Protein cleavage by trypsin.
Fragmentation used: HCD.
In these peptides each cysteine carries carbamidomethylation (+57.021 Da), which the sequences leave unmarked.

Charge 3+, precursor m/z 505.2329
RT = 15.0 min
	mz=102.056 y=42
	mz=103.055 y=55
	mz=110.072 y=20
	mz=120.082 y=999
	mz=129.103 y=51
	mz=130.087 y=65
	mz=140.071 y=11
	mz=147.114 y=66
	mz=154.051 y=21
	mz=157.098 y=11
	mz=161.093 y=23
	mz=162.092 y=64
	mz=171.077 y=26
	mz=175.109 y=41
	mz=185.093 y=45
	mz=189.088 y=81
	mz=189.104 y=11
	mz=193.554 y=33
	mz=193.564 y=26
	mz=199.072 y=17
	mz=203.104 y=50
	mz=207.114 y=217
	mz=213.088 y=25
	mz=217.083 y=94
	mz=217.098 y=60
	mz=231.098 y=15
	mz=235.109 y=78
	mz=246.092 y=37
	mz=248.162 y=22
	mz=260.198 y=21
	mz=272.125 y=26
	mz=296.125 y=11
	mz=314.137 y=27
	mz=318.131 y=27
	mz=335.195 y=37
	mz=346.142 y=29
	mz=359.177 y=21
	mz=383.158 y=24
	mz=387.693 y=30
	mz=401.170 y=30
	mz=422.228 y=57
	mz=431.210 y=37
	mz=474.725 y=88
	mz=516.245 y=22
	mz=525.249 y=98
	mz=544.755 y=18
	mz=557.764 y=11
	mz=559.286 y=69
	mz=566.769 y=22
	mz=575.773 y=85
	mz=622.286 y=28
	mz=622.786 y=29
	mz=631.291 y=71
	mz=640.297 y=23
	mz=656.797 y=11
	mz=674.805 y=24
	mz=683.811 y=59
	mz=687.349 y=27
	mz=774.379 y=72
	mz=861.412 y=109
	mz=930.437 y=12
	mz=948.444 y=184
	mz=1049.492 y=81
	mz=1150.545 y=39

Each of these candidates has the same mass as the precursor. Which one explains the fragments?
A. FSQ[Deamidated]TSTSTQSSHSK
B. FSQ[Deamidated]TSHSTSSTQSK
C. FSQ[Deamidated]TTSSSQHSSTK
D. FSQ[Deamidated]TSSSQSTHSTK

Option C. The number of matched b and y ions is 12 for A, 8 for B, 19 for C and 10 for D.

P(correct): 0.99
Interpreted peaks:
mz,ion
110.072,imm H
120.082,imm F
129.103,y1-H2O
130.087,y1-NH3
147.114,y1
161.093,internal TS-CO
171.077,internal TS-H2O
189.088,internal TS
199.072,internal SQ[Deamidated]-H2O
203.104,y4-NH3++
207.114,a2
213.088,internal Q[Deamidated]T-H2O
217.083,internal SQ[Deamidated]
217.098,b2-H2O
231.098,internal Q[Deamidated]T
235.109,b2
248.162,y2
318.131,internal SQ[Deamidated]T
335.195,y3
346.142,b3-H2O
387.693,y7++
422.228,y4
431.210,y8++
474.725,y9++
516.245,y10-H2O++
525.249,y10++
559.286,y5
566.769,y11-H2O++
575.773,y11++
631.291,y12-H2O++
640.297,y12++
674.805,y13-H2O++
683.811,y13++
687.349,y6
774.379,y7
861.412,y8
930.437,y9-H2O
948.444,y9
1049.492,y10
1150.545,y11